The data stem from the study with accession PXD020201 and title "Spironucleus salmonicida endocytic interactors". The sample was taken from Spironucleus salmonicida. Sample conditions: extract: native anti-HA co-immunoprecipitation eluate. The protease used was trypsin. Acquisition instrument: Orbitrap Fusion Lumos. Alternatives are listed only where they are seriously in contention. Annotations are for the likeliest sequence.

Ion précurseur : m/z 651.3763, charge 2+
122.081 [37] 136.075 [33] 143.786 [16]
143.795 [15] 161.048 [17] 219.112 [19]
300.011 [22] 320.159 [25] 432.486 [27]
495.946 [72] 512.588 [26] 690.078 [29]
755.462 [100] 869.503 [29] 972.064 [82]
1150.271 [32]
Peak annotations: 755.462: y7 | 136.075: Imm-Y | 869.503: y8 | 320.159: b3
Putative peptide: VGYLNPIIVDAK - 0.90
Precursor error: -0.8 ppm | Matched intensity: 32% | Cleavages seen: 3 of 11 | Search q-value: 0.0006